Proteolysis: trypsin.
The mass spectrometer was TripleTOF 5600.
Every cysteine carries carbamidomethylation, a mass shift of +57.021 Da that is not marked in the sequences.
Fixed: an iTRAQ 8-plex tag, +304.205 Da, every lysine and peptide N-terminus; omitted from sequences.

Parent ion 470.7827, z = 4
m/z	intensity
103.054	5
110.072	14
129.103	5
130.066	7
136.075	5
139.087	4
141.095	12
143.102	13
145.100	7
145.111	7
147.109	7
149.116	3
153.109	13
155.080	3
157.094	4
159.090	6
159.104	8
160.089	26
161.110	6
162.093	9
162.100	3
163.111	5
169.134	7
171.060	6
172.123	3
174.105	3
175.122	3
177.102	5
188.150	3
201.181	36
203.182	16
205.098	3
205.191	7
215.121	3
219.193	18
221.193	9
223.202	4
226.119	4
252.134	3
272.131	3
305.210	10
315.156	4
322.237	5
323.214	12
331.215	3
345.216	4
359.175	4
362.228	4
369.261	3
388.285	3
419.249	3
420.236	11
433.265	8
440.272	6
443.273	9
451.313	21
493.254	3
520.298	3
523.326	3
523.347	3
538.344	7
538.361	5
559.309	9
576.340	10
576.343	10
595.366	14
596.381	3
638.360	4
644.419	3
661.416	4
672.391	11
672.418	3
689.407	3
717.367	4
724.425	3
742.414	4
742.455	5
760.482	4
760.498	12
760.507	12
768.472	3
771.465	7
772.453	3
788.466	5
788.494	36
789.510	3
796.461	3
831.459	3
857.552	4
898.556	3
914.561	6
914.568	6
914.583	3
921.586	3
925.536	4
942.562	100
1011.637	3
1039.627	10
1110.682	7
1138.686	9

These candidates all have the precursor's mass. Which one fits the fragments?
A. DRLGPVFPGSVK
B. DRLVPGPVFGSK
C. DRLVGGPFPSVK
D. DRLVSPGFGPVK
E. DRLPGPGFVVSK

B (DRLVPGPVFGSK).

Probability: 0.99
Peak assignments: 252.134 int. PGP, 305.210 tag ion, 345.216 b3++, 369.261 int. RLV, 420.236 b1+, 443.273 b5++, 451.313 y1+, 538.344 y2+, 559.309 b2-NH3+, 576.340 b2+, 595.366 y3+, 661.416 a3+, 672.391 b3-NH3+, 689.407 b3+, 724.425 y4-H2O+, 760.498 a4+, 771.465 b4-NH3+, 788.494 b4+, 914.568 a6+, 925.536 b6-NH3+, 942.562 b6+, 1039.627 b7+, 1110.682 a8+, 1138.686 b8+